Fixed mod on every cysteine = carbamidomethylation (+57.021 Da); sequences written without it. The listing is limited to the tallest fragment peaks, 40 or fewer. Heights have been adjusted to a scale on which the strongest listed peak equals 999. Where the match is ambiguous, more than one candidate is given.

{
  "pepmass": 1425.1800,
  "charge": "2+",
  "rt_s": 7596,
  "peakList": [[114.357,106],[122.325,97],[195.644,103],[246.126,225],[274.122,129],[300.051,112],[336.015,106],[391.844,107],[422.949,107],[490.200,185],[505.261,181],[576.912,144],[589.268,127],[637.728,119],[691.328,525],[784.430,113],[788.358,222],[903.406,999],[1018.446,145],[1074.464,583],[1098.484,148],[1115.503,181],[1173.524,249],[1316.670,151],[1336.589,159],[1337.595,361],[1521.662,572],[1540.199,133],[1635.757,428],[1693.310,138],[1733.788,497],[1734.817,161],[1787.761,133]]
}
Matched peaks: 505.261: y5, 691.328: y7 +GE, 903.406: y9 +PD, 1074.464: y11 +GN, 1173.524: y12 +V, 1336.589: y13 +Y, 1521.662: y15 +GQ, 274.122: b2 +CI, 490.200: b4 +SE, 589.268: b5 +V, 788.358: b7 +QA, 1115.503: b10 +NNV, 1098.484: b10-17, 246.126: a2, 1337.595: y13+i
Candidates, best first: {"CISEVQANNVVLGQYVGNPDGEGEATK via the M+1 peak": "moderate", "CISEVQANNVVLGQ[Deamidated]YVGNPDGEGEATK": "very low"}
Measured neutral mass: 2848.345 Da (M+1 peak)

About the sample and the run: The sample comes from Homo sapiens. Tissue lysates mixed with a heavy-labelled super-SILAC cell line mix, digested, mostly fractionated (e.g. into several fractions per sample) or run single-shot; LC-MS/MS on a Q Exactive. Recorded for this sample: strain: MCF7; material: cell line. Proteins were proteolysed with trypsin. Fragmentation method: HCD.